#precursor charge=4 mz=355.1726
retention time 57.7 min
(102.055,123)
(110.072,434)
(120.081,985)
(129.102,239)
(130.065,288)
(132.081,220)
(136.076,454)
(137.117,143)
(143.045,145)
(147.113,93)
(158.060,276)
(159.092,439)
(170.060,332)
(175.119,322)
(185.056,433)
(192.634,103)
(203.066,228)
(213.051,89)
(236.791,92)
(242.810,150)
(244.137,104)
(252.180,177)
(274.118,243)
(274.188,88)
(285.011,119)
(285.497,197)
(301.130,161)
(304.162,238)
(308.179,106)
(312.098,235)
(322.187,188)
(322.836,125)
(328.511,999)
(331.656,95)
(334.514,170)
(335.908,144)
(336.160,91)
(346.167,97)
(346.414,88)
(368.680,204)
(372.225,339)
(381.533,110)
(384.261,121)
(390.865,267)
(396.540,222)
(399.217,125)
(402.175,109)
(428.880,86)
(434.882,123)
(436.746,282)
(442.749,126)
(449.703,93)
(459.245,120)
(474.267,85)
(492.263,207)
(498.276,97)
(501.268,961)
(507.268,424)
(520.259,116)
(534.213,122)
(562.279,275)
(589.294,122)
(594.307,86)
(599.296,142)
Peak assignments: 120.081 imm. F; 501.268 y7(2+); 159.092 imm. W; 110.072 imm. H; 372.225 y5(2+); 175.119 y1; 436.746 y6(2+); 203.066 a2; 396.540 y8(3+); 492.263 y7-18(2+); 322.187 y2; 334.514 y7(3+); 102.055 imm. E; 434.882 y9(3+); 459.245 y3; 308.179 y4(2+); 213.051 b2-18; 594.307 y8(2+)
Possible peptides:
1. DDWEEKRHFR [0.99]
Mods: none
Chemical formula: C62H88N20O19
Calculated monoisotopic mass: 1416.6535 Da
Mass error: +5.5 ppm
Backbone bonds with an ion: 9 of 9
Protein: Matrin-3 (MATR3, P43243)
Location: 176-185
Protein's organism: Homo sapiens
Observed mass: 1416.661 Da

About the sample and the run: The material is from Homo sapiens. Conditions of this sample: material: prostate tissue, FFPE radical prostatectomy; extract: whole cell protein extract, FASP digest; method: super-SILAC spike-in, SAX fractionation, Q Exactive. Protease: trypsin. Fragment ions were generated by HCD.